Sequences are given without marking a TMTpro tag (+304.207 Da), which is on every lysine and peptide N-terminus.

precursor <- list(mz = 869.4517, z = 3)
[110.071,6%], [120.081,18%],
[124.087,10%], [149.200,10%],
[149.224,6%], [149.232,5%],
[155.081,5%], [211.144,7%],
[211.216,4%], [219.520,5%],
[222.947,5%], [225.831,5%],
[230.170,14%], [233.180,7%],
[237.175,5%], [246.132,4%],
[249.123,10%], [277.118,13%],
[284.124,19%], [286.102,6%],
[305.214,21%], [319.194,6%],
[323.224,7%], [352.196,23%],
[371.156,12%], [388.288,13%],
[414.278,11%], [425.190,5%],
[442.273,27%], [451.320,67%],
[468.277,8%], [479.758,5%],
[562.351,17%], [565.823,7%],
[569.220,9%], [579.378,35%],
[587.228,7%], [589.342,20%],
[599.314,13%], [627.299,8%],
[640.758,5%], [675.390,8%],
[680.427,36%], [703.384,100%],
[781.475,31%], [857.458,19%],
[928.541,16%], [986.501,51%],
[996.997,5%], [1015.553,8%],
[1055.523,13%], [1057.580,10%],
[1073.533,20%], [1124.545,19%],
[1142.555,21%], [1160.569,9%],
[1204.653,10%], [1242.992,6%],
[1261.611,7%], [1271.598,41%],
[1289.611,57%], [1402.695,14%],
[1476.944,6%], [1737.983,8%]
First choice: HFNPGESSEIFEFTTQK 0.99
Modifications: only the fixed ones; Formula: C106[13C]14H178N24[15N]4O36; Monoisotopic mass: 2605.3310 Da; Mass error: +0.9 ppm; Matched intensity: 77%; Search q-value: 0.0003; Organism: Mus musculus; Order not fixed by the main ion series: P4-G5
Matched peaks:
  703.384 b3+
  451.320 y1+
  1289.611 b9+
  986.501 b6+
  1271.598 b9-H2O+
  680.427 y3+
  579.378 y2+
  781.475 y4+
  442.273 b1+
  352.196 b3++
  1142.555 b8-H2O+
  305.214 whole tag
  1073.533 b7+
  589.342 b2+
  284.124 internal-PGE
  857.458 b5+
  120.081 imm. F
  562.351 y2-NH3+
  928.541 y5+
  1402.695 b10+
  277.118 internal-FE
  1055.523 b7-H2O+
  371.156 internal-PGES
  414.278 a1+
  249.123 internal-FT
  1057.580 y6+
  1204.653 y7+
  1160.569 b8+
  675.390 a3+
  1261.611 a9+
  587.228 internal-PGESSE
  110.071 imm. H
  155.081 internal-PG

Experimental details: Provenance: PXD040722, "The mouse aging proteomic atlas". The origin of the sample is Mus musculus. Conditions of this sample: strain: C57BL/6J; genotype: wild type; mixed in run: ages 6, 15, 24 and 30 months. Protease: trypsin. Mass spectrometer: Orbitrap Fusion Lumos.